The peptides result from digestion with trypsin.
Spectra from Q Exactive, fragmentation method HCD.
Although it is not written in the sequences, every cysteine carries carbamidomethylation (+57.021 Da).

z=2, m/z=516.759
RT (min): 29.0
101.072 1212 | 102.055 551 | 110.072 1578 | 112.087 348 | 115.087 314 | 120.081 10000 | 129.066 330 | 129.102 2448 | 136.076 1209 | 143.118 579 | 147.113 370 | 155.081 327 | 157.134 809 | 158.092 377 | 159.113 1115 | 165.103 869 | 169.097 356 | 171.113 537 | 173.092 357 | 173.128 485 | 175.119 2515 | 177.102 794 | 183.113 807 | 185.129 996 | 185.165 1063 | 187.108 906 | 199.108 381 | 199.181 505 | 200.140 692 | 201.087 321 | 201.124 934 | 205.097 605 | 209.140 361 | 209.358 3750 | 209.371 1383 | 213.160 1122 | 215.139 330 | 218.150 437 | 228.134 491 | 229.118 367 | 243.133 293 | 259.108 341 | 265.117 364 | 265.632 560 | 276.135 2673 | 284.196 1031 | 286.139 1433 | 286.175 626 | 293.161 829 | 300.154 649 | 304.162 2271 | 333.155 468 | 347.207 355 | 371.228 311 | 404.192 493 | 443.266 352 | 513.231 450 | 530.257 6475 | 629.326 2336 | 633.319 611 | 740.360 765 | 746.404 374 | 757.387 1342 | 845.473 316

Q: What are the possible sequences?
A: AGFQVPEER
P(correct): 0.99
Also possible: none close

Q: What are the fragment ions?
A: 101.072 a2, 102.055 Imm-E, 112.087 Imm-R-NH3, 120.081 Imm-F, 129.066 b2, 158.092 y1-NH3, 175.119 y1, 177.102 int GF-CO, 200.140 int QV-CO, 205.097 int GF, 228.134 int QV, 265.632 y4++, 276.135 b3, 304.162 y2, 333.155 int GFQ, 404.192 b4, 513.231 y4-NH3, 530.257 y4, 629.326 y5, 740.360 y6-NH3, 757.387 y6

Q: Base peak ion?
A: m/z: 120.081 | Ion: Imm-F | Description: the immonium ion of phenylalanine

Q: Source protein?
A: GST N-terminal domain-containing protein (A0A1I8FF04), residues 32 to 40 (not unique: other genes encoding it, 8).

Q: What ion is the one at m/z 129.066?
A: The annotation at m/z 129.066 is b2, which stands for the first 2 residues (AG), charge 1+.